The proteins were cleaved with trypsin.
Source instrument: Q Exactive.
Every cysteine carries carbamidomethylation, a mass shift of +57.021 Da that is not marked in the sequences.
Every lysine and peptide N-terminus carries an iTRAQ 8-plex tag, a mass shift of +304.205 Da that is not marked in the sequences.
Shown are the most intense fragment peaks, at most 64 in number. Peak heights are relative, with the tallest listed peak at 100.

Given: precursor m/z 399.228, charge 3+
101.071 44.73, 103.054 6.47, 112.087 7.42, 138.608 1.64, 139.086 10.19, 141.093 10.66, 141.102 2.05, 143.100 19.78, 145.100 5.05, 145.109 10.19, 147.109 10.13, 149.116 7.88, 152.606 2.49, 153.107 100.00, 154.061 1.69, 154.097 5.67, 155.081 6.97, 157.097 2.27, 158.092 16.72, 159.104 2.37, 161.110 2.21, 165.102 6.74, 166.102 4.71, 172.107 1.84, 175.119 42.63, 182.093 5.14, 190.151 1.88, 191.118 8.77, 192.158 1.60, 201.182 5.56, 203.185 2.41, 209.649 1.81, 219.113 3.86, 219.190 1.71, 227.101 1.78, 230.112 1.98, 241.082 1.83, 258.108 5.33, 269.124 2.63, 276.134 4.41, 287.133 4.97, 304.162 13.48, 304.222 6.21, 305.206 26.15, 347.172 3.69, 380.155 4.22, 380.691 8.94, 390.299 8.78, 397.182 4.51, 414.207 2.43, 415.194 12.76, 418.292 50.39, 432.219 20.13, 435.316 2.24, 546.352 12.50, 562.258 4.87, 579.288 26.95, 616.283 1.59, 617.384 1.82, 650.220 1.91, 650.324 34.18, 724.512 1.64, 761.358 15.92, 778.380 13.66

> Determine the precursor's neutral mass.
Take the m/z, subtract 1.00728, multiply what remains by 3, and you get 1194.662 Da.

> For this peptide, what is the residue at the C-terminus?
Arginine, written R.

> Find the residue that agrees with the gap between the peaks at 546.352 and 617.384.
The gap comes to 71.032. The residue that fits is alanine (A), residue mass 71.037.

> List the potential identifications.
IQAFQER - 95%

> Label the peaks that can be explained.
101.07 [Imm-Q], 112.09 [Imm-R-NH3], 158.09 [y1-NH3], 175.12 [y1], 191.12 [int AF-CO], 219.11 [int AF], 230.11 [int QE-CO], 258.11 [int QE], 276.13 [int FQ], 287.13 [y2-NH3], 304.16 [y2], 347.17 [int QAF], 380.69 [y6-H2O++], 390.30 [a1], 414.21 [y3-H2O], 415.19 [y3-NH3], 418.29 [b1], 432.22 [y3], 546.35 [b2], 562.26 [y4-NH3], 579.29 [y4], 617.38 [b3], 650.32 [y5], 761.36 [y6-NH3], 778.38 [y6]